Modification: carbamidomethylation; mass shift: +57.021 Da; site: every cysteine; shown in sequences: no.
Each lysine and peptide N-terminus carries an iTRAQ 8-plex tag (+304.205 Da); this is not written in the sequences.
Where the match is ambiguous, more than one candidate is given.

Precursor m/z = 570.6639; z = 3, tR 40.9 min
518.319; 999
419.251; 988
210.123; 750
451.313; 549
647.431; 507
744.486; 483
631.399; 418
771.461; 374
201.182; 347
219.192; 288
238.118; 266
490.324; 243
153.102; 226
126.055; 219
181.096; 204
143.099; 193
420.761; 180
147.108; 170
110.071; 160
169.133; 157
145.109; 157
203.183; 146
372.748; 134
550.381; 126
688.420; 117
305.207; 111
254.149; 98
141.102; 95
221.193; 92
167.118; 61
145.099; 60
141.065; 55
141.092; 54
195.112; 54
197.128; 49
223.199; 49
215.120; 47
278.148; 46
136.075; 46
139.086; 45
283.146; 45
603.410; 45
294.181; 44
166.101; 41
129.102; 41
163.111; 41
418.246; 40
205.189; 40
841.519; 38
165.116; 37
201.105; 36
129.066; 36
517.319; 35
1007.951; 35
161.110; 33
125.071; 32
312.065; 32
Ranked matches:
1. NVLGT(+79.97)PPPVK (almost certain)
Chemical formula: C61[13C]14H129N18[15N]2O22P
Calculated monoisotopic mass: 1708.9738 Da
Precursor mass error: -2.3 ppm
Intensity explained: 55%
Bonds covered: 8 of 9
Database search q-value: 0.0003
Source protein: GH13213p (Rsph3, Q9VRY7)
Position in protein: 377-386
Taxon: Drosophila melanogaster
Measured neutral mass: 1708.970 Da
Order taken from the database: T5-P6
Ions assigned:
- y1, 451.31
- y2, 550.38
- y3, 647.43
- y4, 744.49
- y4^2+, 372.75
- b1, 419.25
- b2, 518.32
- b3, 631.40
- b4, 688.42
- b5-H3PO4, 771.46
- a2, 490.32
- a3, 603.41
- int(PP-CO), 167.12
- int(PV-CO), 169.13
- int(PP), 195.11
- int(PV), 197.13
- int(PPV), 294.18
- whole tag, 305.21

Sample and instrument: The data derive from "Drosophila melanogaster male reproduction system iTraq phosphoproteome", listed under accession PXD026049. The analysed material came from Drosophila melanogaster. The peptides come from proteins digested with trypsin. Fragmentation: HCD; instrument: Q Exactive HF.